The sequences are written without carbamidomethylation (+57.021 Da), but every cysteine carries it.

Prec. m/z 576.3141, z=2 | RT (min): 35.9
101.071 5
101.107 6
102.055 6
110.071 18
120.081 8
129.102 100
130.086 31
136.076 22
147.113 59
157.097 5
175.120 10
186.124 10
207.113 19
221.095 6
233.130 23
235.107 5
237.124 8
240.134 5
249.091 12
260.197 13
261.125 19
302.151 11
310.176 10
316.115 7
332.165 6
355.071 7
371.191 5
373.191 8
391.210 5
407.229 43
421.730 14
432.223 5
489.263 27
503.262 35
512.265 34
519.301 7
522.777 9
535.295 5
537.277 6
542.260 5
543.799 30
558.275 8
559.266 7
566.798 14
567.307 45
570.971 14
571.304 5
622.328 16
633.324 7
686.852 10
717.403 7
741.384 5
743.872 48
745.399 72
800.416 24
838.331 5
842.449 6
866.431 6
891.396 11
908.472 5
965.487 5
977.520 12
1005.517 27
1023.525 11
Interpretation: SFRKPEPYK 0.99
Modifications: none | Mass error: +0.1 ppm | Share of listed intensity explained: 56% | Cleavages seen: 6 of 8 | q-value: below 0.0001 | Neutral mass: 1150.614 Da
Peak assignments:
101.071 5 ?
101.107 6 immonium K
102.055 6 immonium E
110.071 18 ?
120.081 8 immonium F
129.102 100 y1-H2O+
130.086 31 y1-NH3+
136.076 22 immonium Y
147.113 59 y1+
157.097 5 ?
175.120 10 ?
186.124 10 ?
207.113 19 a2+
221.095 6 ?
233.130 23 int(PY-CO)
235.107 5 b2+
237.124 8 ?
240.134 5 ?
249.091 12 ?
260.197 13 ?
261.125 19 int(PY)
302.151 11 ?
310.176 10 y2+
316.115 7 ?
332.165 6 ?
355.071 7 ?
371.191 5 ?
373.191 8 ?
391.210 5 b3+
407.229 43 y3+
421.730 14 b7++
432.223 5 ?
489.263 27 ?
503.262 35 b8++
512.265 34 ?
519.301 7 b4+
522.777 9 ?
535.295 5 ?
537.277 6 ?
542.260 5 ?
543.799 30 ?
558.275 8 ?
559.266 7 ?
566.798 14 ?
567.307 45 prec-H2O++
570.971 14 ?
571.304 5 ?
622.328 16 ?
633.324 7 y5+
686.852 10 ?
717.403 7 a6+
741.384 5 ?
743.872 48 ?
745.399 72 b6+
800.416 24 ?
838.331 5 ?
842.449 6 b7+
866.431 6 ?
891.396 11 ?
908.472 5 ?
965.487 5 ?
977.520 12 a8+
1005.517 27 b8+
1023.525 11 ?

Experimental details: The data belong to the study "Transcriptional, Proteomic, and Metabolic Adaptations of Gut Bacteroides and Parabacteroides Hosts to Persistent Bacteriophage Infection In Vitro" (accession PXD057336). Peptides were generated by digestion with trypsin. Fragment spectra were generated by HCD and measured on Orbitrap Exploris 480.